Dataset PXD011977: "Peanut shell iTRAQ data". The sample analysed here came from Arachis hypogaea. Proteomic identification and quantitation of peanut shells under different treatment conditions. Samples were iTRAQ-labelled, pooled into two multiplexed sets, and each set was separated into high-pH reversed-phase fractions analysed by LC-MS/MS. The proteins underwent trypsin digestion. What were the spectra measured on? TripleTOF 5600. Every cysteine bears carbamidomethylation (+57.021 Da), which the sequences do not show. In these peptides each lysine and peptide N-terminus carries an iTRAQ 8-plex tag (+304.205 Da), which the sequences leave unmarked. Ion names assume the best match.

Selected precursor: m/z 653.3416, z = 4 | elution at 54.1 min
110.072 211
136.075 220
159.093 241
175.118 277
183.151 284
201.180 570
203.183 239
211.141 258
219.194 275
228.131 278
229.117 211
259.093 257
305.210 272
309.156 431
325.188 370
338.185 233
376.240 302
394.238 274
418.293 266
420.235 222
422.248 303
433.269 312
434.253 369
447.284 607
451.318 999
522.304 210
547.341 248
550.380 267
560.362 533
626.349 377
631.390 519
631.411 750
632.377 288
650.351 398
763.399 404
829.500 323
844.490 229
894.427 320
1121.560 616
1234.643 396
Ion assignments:
ion	m/z
y1	175.118
y2	338.185
y4	522.304
y5	650.351
b3	626.349
b4	763.399
b5	894.427
b7	1121.560
b8	1234.643
imm. H	110.072
imm. Y	136.075
whole tag	305.210
Peptide: SFSHMLNLANLAEEVQIAYR
Estimated probability: 90%
Not ruled out: -
Formula: C109[13C]7H184N31[15N]O34S
Calculated monoisotopic mass: 2609.3579 Da
Precursor mass error: -7.9 ppm
Explained intensity: 28%
Neutral mass: 2609.337 Da
Order not shown by the fragments: S1-S3, L6-N7, A9-V15, I17-A18